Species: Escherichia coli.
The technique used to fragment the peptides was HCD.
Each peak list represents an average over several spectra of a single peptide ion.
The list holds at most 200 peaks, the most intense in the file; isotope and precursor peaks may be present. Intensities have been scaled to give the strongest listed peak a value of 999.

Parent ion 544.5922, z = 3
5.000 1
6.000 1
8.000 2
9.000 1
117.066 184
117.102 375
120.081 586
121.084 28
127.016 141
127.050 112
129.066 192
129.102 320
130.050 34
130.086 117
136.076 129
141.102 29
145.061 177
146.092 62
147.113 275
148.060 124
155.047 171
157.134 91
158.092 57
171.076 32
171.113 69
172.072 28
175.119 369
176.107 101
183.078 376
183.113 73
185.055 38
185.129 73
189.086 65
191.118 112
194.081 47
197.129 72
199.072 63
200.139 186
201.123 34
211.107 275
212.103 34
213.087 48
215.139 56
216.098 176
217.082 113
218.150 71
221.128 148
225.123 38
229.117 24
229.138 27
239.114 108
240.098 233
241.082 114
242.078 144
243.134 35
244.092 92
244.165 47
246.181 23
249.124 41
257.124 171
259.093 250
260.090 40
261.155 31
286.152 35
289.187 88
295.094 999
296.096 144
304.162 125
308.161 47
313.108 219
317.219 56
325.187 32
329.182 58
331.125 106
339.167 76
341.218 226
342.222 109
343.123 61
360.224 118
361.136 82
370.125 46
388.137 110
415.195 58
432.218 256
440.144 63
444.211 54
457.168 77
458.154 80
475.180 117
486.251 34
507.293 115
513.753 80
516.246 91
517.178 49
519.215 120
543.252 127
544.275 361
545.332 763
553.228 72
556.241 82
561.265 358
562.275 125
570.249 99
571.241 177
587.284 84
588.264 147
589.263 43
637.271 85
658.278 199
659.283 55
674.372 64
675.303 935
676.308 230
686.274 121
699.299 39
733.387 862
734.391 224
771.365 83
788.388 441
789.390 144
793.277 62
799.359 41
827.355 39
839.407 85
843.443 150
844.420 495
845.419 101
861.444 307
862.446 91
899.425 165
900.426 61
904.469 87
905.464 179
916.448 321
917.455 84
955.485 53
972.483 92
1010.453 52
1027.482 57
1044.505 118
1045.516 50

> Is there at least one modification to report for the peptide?
No modification to report.

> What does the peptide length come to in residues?
It has 14 residues.

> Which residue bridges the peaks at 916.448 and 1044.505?
The gap is 128.057, which matches glutamine (Q), residue mass 128.059.

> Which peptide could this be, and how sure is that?
GSDTNIQQLNEQER
Probability correct: 99%

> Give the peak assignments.
175.119 -> y1, 304.162 -> y2, 432.218 -> y3, 561.265 -> y4, 675.303 -> y5, 788.388 -> y6, 916.448 -> y7, 1044.505 -> y8, 145.061 -> b2, 260.090 -> b3, 361.136 -> b4, 475.180 -> b5, 588.264 -> b6, 158.092 -> y1-NH3, 286.152 -> y2-H2O, 415.195 -> y3-NH3, 543.252 -> y4-H2O, 658.278 -> y5-NH3, 771.365 -> y6-NH3, 899.425 -> y7-NH3, 1027.482 -> y8-NH3, 513.753 -> y8-H2O++, 127.050 -> b2-H2O, 242.078 -> b3-H2O, 343.123 -> b4-H2O, 457.168 -> b5-H2O, 458.154 -> b5-NH3, 570.249 -> b6-H2O, 571.241 -> b6-NH3, 699.299 -> b7-NH3, 827.355 -> b8-NH3, 117.066 -> a2, 329.182 -> int(TNI), 331.125 -> int(DTN), 444.211 -> int(DTNI), 562.275 -> y4 isotope, 589.263 -> b6 isotope, 659.283 -> y5-NH3 isotope, 676.308 -> y5 isotope, 789.390 -> y6 isotope, 900.426 -> y7-NH3 isotope, 917.455 -> y7 isotope, 1045.516 -> y8 isotope